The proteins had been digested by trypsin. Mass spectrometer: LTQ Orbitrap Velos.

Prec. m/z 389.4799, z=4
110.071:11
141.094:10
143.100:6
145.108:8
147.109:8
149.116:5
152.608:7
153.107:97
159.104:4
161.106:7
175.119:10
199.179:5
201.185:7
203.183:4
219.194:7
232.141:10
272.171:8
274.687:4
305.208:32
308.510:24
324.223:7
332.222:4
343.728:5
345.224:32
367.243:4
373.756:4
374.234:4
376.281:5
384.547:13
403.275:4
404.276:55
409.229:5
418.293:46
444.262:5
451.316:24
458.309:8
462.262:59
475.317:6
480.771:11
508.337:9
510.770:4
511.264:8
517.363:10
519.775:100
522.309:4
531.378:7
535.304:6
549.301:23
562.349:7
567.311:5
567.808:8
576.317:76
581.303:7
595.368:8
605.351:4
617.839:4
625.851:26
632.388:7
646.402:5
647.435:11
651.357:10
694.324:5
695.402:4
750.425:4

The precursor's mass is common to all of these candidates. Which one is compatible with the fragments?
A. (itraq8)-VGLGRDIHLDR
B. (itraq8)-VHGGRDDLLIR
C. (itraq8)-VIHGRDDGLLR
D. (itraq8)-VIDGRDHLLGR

Pick D, (itraq8)-VIDGRDHLLGR.

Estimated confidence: 99%
Matched peaks:
- 110.071: imm. H
- 175.119: y(1)+
- 232.141: y(2)+
- 308.510: y(8)+++
- 345.224: y(3)+
- 376.281: a(1)+
- 384.547: y(10)+++
- 404.276: b(1)+
- 458.309: y(4)+
- 462.262: y(8)++
- 480.771: b(6)++
- 510.770: y(9)-H2O++
- 511.264: y(9)-NH3++
- 517.363: b(2)+
- 519.775: y(9)++
- 549.301: b(7)++
- 567.311: y(10)-H2O++
- 567.808: y(10)-NH3++
- 576.317: y(10)++
- 595.368: y(5)+
- 632.388: b(3)+